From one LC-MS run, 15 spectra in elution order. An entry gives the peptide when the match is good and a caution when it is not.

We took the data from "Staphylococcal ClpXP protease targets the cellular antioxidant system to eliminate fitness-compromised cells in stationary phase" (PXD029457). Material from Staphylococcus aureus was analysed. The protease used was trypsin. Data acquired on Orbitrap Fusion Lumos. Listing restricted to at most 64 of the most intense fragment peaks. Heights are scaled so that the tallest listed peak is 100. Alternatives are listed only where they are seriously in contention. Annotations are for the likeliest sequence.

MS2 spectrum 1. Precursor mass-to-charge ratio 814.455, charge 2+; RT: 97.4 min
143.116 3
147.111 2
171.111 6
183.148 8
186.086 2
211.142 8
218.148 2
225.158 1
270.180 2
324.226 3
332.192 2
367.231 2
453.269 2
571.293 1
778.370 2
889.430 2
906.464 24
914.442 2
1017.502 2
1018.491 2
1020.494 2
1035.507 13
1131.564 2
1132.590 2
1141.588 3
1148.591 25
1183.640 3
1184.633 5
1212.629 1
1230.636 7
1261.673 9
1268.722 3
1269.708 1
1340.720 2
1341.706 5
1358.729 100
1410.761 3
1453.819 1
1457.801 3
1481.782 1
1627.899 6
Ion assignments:
147.111: y1 +K
218.148: y2 +A
332.192: y3 +N
906.464: y8
1035.507: y9 +E
1148.591: y10 +I
1261.673: y11 +I
1358.729: y12 +P
1457.801: y13 +V
171.111: b2 +GL
270.180: b3 +V
367.231: b4 +P
1183.640: b11
1410.761: b13 +IN
1481.782: b14 +A
889.430: y8-NH3
1017.502: y9-H2O
1018.491: y9-NH3
1131.564: y10-NH3
1340.720: y12-H2O
1341.706: y12-NH3
143.116: a2
1627.899: p
183.148: int(PI-CO)
186.086: int(NA)
211.142: int(PI)
324.226: int(PII)
453.269: int(PIIE)
Possible identities:
* GLVPIIEPEVNINAK + a sodium ion in place of a proton (+21.982 Da) (site open): 90%
From protein: Fructose-bisphosphate aldolase class 1 (fda, P67472)

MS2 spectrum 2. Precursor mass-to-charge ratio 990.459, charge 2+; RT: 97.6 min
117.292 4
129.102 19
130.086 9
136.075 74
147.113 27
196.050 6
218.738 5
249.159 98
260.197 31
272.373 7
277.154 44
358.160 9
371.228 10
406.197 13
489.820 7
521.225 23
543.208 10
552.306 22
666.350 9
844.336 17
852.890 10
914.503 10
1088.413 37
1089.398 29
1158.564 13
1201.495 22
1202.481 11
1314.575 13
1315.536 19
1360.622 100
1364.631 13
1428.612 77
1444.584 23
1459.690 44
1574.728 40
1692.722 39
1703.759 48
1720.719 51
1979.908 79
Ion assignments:
147.113: y1 +K
260.197: y2 +I
552.306: y4 +YE
666.350: y5 +N
1360.622: y11
1459.690: y12 +V
1574.728: y13 +D
1703.759: y14 +E
277.154: b2 +YL
406.197: b3 +E
521.225: b4 +D
844.336: b7 +VSD(+21.98)
1088.413: b9 +ED
1201.495: b10 +I
1314.575: b11 +I
1428.612: b12 +N
1720.719: b14 +YE
129.102: y1-H2O
130.086: y1-NH3
371.228: y3-H2O
249.159: a2
1692.722: a14
1979.908: p
358.160: int(LED)
136.075: Y immonium
Possible identities:
* YLEDVSDEDIINYEIK plus a sodium ion in place of a proton (+21.982 Da), site not determined: 90%
From protein: 2,3-bisphosphoglycerate-dependent phosphoglycerate mutase (gpmA, P65708)

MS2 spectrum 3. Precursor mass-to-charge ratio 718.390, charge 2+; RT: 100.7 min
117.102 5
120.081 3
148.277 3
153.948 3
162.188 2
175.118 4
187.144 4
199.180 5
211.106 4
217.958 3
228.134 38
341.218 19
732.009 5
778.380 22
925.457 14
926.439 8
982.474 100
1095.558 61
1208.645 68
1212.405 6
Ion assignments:
175.118: y1 +R
778.380: y6
925.457: y7 +F
982.474: y8 +G
1095.558: y9 +I
1208.645: y10 +L
228.134: b2 +VQ
341.218: b3 +L
211.106: b2-NH3
120.081: F immonium
Possible identities:
* VQLIGFGNFE(+57.02)VR: 70%

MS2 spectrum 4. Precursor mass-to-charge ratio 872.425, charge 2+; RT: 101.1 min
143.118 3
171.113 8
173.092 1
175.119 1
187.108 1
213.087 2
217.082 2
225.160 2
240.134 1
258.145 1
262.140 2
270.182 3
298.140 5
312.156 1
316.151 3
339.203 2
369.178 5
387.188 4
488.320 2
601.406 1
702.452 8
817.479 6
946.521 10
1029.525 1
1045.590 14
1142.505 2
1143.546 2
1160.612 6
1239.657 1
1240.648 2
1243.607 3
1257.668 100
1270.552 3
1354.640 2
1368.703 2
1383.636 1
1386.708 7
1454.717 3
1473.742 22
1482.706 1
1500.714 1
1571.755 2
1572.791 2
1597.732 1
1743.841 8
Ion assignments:
262.140: y2 +DK
1243.607: y10
1500.714: y12 +EQ
1571.755: y13 +A
173.092: b2 +TA
1142.505: b10
1270.552: b11 +Q
1383.636: b12 +L
1482.706: b13 +V
1597.732: b14 +D
1354.640: y11-NH3
1454.717: a13
1743.841: p
Possible identities:
* TAAEQVDYLEQLVDK and a sodium ion in place of a proton (+21.982 Da), position not fixed by the fragments: 40%

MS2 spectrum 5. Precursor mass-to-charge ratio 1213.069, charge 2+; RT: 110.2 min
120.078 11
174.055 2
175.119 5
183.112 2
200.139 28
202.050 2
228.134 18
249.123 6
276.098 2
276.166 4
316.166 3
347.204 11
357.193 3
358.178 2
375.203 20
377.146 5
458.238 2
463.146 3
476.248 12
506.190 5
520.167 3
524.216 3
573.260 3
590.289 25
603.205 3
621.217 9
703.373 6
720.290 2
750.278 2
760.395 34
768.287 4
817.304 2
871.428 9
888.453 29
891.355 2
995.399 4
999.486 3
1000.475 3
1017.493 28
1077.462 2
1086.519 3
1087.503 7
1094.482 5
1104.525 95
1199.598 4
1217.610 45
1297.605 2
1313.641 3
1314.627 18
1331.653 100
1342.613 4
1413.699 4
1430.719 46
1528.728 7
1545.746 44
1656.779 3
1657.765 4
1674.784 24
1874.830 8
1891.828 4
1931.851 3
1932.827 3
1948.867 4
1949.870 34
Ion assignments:
175.119: y1 +R
276.166: y2 +T
347.204: y3 +A
590.289: y5 +NE
703.373: y6 +I
760.395: y7 +G
888.453: y8 +Q
1017.493: y9 +E
1104.525: y10 +S
1217.610: y11 +L
1331.653: y12 +N
1430.719: y13 +V
1545.746: y14 +D
1674.784: y15 +E
228.134: b2 +NL
375.203: b3 +F
476.248: b4 +T
995.399: b8
1094.482: b9 +V
1949.870: b17
573.260: y5-NH3
871.428: y8-NH3
999.486: y9-H2O
1000.475: y9-NH3
1086.519: y10-H2O
1087.503: y10-NH3
1199.598: y11-H2O
1313.641: y12-H2O
1314.627: y12-NH3
1413.699: y13-NH3
1528.728: y14-NH3
1656.779: y15-H2O
1657.765: y15-NH3
1874.830: y16-H2O
357.193: b3-H2O
358.178: b3-NH3
458.238: b4-H2O
1077.462: b9-NH3
200.139: a2
249.123: int(FT)
276.098: int(GW(+31.99))
377.146: int(TGW(+31.99))
463.146: int(W(+31.99)ED)
506.190: int(TGW(+31.99)E)
520.167: int(GW(+31.99)ED)
524.216: int(FTGW(+31.99))
Possible identities:
* NLFTGW(+31.99)EDVNLSEQGINEATR: 90%
Modified residues: dioxidation on W6 | Elemental formula: C103H157N29O39 | Calculated mass: 2424.1193 Da | Share of listed intensity explained: 92% | From protein: 2,3-bisphosphoglycerate-dependent phosphoglycerate mutase (gpmA, P65708) | Stretches of unproven order: N1-L2, G5-W6

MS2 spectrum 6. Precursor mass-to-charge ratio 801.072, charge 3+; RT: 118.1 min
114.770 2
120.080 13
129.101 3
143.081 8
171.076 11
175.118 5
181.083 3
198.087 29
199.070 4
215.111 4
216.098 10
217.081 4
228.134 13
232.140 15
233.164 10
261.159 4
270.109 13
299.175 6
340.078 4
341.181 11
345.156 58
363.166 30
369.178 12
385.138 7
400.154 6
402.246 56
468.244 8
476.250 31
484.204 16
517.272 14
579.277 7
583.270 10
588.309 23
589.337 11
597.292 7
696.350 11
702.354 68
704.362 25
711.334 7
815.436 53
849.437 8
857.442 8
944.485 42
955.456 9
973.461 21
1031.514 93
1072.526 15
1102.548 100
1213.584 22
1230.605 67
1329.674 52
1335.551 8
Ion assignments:
175.118: y1 +R
232.140: y2 +G
402.246: y4 +GI
517.272: y5 +D
588.309: y6 +A
702.354: y7 +N
815.436: y8 +I
944.485: y9 +E
1031.514: y10 +S
1102.548: y11 +A
1230.605: y12 +Q
1329.674: y13 +V
216.098: b2 +(+57.02)-GT
363.166: b3 +F
476.250: b4 +I
589.337: b5 +I
704.362: b6 +D
973.461: b9 +PDG
1072.526: b10 +V
215.111: y2-NH3
1213.584: y12-NH3
198.087: b2-H2O
345.156: b3-H2O
955.456: b9-H2O
199.070: int(SE-H2O)
217.081: int(SE)
228.134: int(VQ)
233.164: int(FI-CO)
261.159: int(FI)
270.109: int(PDG)
369.178: int(PDGV)
385.138: int(DPDG)
468.244: int(PDGVV)
120.080: F immonium
Possible identities:
* (+57.02)-GTFIIDPDGVVQASEINADGIGR: 60%

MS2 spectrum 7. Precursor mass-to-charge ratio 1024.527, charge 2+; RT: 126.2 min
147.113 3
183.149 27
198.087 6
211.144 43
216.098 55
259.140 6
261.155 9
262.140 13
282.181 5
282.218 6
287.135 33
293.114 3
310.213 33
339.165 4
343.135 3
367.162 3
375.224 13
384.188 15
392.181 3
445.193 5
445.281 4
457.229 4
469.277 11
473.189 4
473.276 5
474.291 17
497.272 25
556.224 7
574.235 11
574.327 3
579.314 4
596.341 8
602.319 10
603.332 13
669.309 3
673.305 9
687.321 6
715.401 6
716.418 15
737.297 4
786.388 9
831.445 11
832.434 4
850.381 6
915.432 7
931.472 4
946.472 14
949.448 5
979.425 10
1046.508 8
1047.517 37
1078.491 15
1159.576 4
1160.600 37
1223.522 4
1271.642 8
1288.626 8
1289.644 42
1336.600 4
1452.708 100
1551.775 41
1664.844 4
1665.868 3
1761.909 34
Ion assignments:
147.113: y1 +K
262.140: y2 +D
375.224: y3 +I
474.291: y4 +V
603.332: y5 +E
716.418: y6 +L
831.445: y7 +D
946.472: y8 +D
1047.517: y9 +T
1160.600: y10 +L
1289.644: y11 +E
1452.708: y12 +Y
1551.775: y13 +V
1664.844: y14 +L
1761.909: y15 +P
216.098: b2 +(+57.02)-TG
287.135: b3 +A
384.188: b4 +P
497.272: b5 +L
596.341: b6 +V
1271.642: y11-H2O
198.087: b2-H2O
259.140: a3
469.277: a5
183.149: int(PL-CO)
211.144: int(PL)
282.181: int(APL)
293.114: int(YE)
310.213: int(PLV)
392.181: int(VYE)
445.193: int(LTDD)
457.229: int(DLEV)
473.189: int(DDLE)
473.276: int(PLVY)
602.319: int(PLVYE)
715.401: int(PLVYEL)
Possible identities:
* (+57.02)-TGAPLVYELTDDLEVIDK: 65%

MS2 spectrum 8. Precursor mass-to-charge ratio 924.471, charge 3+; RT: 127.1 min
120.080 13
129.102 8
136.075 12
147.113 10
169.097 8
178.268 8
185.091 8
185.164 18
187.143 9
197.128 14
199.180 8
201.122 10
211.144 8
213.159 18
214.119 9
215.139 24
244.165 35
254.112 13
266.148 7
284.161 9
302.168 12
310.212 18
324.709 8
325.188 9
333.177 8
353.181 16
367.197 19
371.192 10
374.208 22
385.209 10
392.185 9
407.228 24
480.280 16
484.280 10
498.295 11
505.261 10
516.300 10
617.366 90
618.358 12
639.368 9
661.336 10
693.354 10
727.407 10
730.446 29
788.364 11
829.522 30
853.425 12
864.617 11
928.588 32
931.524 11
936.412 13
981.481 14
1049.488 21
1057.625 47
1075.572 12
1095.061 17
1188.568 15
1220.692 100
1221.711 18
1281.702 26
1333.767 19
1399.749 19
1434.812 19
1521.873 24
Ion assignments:
147.113: y1 +K
333.177: y3 +AD
936.412: y8
1049.488: y9 +L
788.364: y13^2
981.481: y17^2
214.119: b2 +VN
129.102: y1-H2O
Possible identities:
* VNPSSVILSSVLM(+15.99)LEHLGW(+31.99)QEAADK: 35%

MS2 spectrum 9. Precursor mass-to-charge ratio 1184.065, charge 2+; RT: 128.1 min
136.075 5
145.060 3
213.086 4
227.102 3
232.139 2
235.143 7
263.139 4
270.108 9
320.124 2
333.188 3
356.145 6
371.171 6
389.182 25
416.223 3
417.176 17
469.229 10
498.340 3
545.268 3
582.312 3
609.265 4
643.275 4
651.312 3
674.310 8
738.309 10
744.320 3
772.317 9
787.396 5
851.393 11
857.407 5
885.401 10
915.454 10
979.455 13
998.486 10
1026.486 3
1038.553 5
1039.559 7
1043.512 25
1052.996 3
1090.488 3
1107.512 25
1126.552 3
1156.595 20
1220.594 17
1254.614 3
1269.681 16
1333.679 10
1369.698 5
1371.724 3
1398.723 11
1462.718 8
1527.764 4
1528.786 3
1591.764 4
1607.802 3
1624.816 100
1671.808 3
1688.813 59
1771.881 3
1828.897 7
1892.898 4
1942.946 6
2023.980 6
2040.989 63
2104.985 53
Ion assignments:
232.139: y2 +GR
333.188: y3 +T
609.265: y5 +EM(+15.99)
738.309: y6 +E
851.393: y7 +I
979.455: y8 +Q
1107.512: y9 +Q
1220.594: y10 +I
1333.679: y11 +L
1462.718: y12 +E
1591.764: y13 +E
1688.813: y14 +P
1892.898: y16 +GF
2104.985: y18 +PN(+0.98)
1052.996: y18^2
263.139: b2 +VY
416.223: y4-CH4SO
545.268: y5-CH4SO
674.310: y6-CH4SO
787.396: y7-CH4SO
915.454: y8-CH4SO
1043.512: y9-CH4SO
1090.488: y9-NH3
1156.595: y10-CH4SO
1269.681: y11-CH4SO
1398.723: y12-CH4SO
1527.764: y13-CH4SO
1624.816: y14-CH4SO
1771.881: y15-CH4SO
1828.897: y16-CH4SO
2040.989: y18-CH4SO
235.143: a2
270.108: int(PN(+0.98)G)
320.124: int(N(+0.98)GF)
356.145: int(PEE)
417.176: int(PN(+0.98)GF)
469.229: int(PEEL)
582.312: int(PEELI)
643.275: int(PN(+0.98)GFPE)
136.075: Y immonium
Possible identities:
* VYPN(+0.98)GFPEELIQQIEEM(+15.99)TGR: 98%
Modified residues: deamidation on N4 and oxidation on M17 | Elemental formula: C104H159N25O36S | Calculated mass: 2366.1100 Da | Share of listed intensity explained: 81% | From protein: Phosphopentomutase (deoB, P63925) | Stretches of unproven order: V1-Y2, P3-N4, G5-F6, E16-M17, G19-R20

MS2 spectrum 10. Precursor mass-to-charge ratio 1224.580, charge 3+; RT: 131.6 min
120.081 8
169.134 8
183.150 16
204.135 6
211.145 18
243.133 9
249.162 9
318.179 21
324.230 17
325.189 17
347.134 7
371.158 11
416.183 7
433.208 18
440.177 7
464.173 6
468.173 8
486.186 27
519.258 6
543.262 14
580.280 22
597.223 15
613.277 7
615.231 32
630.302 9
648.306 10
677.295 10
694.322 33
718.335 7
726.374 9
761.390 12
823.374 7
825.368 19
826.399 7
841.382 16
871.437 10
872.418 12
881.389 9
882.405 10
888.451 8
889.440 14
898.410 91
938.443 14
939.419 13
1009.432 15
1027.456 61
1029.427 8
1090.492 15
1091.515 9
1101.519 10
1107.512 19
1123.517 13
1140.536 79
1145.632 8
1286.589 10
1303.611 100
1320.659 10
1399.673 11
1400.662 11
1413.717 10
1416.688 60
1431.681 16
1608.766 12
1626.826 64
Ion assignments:
204.135: y2 +GK
318.179: y3 +N
433.208: y4 +D
580.280: y5 +F
694.322: y6 +N
841.382: y7 +F
898.410: y8 +G
1027.456: y9 +E
1140.536: y10 +L
1416.688: y12 +LY
1626.826: y14 +PI
243.133: b2 +LE
648.306: b6
761.390: b7 +L
889.440: b8 +Q
1107.512: b9 +W(+31.99)
1303.611: b11 +PV
1431.681: b12 +Q
416.183: y4-NH3
677.295: y6-NH3
823.374: y7-H2O
881.389: y8-NH3
1009.432: y9-H2O
1123.517: y10-NH3
1399.673: y12-NH3
543.262: b5-H2O
630.302: b6-H2O
871.437: b8-H2O
872.418: b8-NH3
1090.492: b9-NH3
1286.589: b11-NH3
183.150: int(PI-CO)
211.145: int(PI)
324.230: int(PIL)
325.189: int(PVQ)
347.134: int(QW(+31.99))
371.158: int(PDGT)
486.186: int(PDGTD)
615.231: int(PDGTDE)
120.081: F immonium
Possible identities:
* LEGFNSLQW(+31.99)PVQPDGTDEPILYLEGFNFDNGK: 90%
Modified residues: dioxidation on W9 | Elemental formula: C167H239N39O55 | Calculated mass: 3670.7104 Da | Share of listed intensity explained: 80% | From protein: Putative formate dehydrogenase SAV2309 (SAV2309, Q931G2) | Stretches of unproven order: L1-E2, G3-S6, P10-V11, P13-E18, P19-I20, L21-Y22, G31-K32

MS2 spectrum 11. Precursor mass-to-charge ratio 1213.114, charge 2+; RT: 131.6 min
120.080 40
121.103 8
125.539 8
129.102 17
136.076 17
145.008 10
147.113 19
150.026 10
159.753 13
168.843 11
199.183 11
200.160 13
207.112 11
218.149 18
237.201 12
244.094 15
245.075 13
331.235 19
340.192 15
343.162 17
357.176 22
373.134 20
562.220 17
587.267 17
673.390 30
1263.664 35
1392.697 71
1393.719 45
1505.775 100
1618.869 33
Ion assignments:
147.113: y1 +K
218.149: y2 +A
331.235: y3 +L
673.390: y6 +QDV
1263.664: y11
1392.697: y12 +E
1505.775: y13 +I
1618.869: y14 +L
129.102: y1-H2O
244.094: int(EN)
245.075: int(DE)
343.162: int(QDV)
357.176: int(IEN)
373.134: int(DEQ)
120.080: F immonium
Possible identities:
* VSFTDEQLIENFN(+0.98)TLQDVLAK: 45%
* VSFTDEQLIEN(+0.98)FNTLQDVLAK: 40%
From protein: Large ribosomal subunit protein uL1 (rplA, P66091)

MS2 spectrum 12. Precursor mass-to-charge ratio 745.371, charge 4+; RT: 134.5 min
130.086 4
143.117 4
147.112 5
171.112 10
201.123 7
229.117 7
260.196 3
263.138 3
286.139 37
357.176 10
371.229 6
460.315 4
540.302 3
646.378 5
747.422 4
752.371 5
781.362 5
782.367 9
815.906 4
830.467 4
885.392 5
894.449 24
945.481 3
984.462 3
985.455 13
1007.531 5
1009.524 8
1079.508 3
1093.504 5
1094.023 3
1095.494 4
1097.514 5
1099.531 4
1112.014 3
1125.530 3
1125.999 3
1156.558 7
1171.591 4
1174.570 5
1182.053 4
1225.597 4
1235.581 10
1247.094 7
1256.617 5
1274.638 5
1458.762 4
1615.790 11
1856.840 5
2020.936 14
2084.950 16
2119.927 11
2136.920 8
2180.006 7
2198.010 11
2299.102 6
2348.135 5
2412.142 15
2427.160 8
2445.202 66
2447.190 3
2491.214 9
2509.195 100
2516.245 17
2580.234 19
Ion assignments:
147.112: y1 +K
260.196: y2 +I
460.315: y4 +SL
646.378: y6 +GE
747.422: y7 +T
894.449: y8 +M(+15.99)
1235.581: y11 +PED
1856.840: y16
985.455: y17^2 +L
2084.950: y18 +D
2198.010: y19 +L
2412.142: y21 +TL
2509.195: y22 +P
2580.234: y23 +A
171.112: b2 +LG
286.139: b3 +D
130.086: y1-NH3
945.481: y9-CH4SO
2020.936: y18-CH4SO
2180.006: y19-H2O
2348.135: y21-CH4SO
2445.202: y22-CH4SO
2491.214: y22-H2O
2516.245: y23-CH4SO
143.117: a2
201.123: int(SL)
229.117: int(DL)
357.176: int(GDLA)
540.302: int(PTLLD)
Possible identities:
* LGDLAPTLLDLLNVEQPEDM(+15.99)TGESLIK with a calcium ion in place of two protons (+37.947 Da); the site is not settled: 90%
From protein: 2,3-bisphosphoglycerate-independent phosphoglycerate mutase (gpmI, P64269)

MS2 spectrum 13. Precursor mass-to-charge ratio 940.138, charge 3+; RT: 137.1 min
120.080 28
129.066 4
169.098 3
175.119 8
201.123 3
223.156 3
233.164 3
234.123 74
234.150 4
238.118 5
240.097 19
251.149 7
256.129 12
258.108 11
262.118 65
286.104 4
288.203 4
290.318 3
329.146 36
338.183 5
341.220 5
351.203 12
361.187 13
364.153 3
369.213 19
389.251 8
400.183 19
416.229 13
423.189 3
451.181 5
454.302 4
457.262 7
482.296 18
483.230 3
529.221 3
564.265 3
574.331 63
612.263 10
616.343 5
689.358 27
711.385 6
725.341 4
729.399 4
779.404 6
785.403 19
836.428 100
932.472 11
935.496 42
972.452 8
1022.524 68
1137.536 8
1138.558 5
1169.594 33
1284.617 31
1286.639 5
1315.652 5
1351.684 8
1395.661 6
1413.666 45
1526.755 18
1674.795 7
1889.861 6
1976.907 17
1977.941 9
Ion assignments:
175.119: y1 +R
288.203: y2 +I
389.251: y3 +T
574.331: y5 +GQ
689.358: y6 +D
836.428: y7 +F
935.496: y8 +V
1022.524: y9 +S
1169.594: y10 +F
1284.617: y11 +D
1413.666: y12 +E
1526.755: y13 +I
1976.907: y17
262.118: b2 +(+57.02)-GF
361.187: b3 +V
729.399: b7
1395.661: y12-H2O
711.385: b7-H2O
234.123: a2
169.098: int(PA)
201.123: int(SL)
238.118: int(PAS-H2O)
256.129: int(PAS)
364.153: int(TDF)
369.213: int(PASL)
451.181: int(STDF)
482.296: int(PASLI)
120.080: F immonium
Possible identities:
* (+57.02)-GFVPASLISTDFIEDFSVFDGQTIR: 60%

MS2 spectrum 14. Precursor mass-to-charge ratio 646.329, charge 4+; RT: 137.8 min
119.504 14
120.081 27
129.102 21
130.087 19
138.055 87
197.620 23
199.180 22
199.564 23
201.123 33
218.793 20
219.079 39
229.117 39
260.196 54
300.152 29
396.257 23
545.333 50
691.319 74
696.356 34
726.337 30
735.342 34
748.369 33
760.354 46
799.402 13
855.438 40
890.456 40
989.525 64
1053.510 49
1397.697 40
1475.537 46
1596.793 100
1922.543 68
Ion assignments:
260.196: y2 +LK
545.333: y5 +GLD
748.369: y14^2
1596.793: y15 +T
855.438: y16^2 +L
219.079: b2 +AM(+15.99)
760.354: b7
129.102: y1-H2O
130.087: y1-NH3
696.356: b7-CH4SO
Possible identities:
* AM(+15.99)LEDLAILTGAQVITDDLGLDLK, carrying a calcium ion in place of two protons (+37.947 Da) at an undetermined site: 40%

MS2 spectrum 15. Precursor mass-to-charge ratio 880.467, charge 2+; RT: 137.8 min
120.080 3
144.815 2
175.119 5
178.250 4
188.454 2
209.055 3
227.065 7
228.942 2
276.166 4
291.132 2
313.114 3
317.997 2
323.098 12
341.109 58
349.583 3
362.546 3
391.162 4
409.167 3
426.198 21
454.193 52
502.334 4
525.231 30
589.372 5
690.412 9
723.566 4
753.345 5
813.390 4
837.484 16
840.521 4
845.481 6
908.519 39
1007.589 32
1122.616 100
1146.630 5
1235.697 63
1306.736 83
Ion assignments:
175.119: y1 +R
276.166: y2 +T
502.334: y4 +LL
589.372: y5 +S
690.412: y6 +T
837.484: y7 +F
908.519: y8 +A
1007.589: y9 +V
1122.616: y10 +D
1235.697: y11 +I
1306.736: y12 +A
227.065: b2 +EN(-17.03)
341.109: b3 +N
454.193: b4 +I
525.231: b5 +A
753.345: b7 +ID
209.055: b2-H2O
323.098: b3-H2O
313.114: a3
426.198: a4
120.080: F immonium
Possible identities:
* EN(-17.03)NIAIDVAFTSLLTR: 70%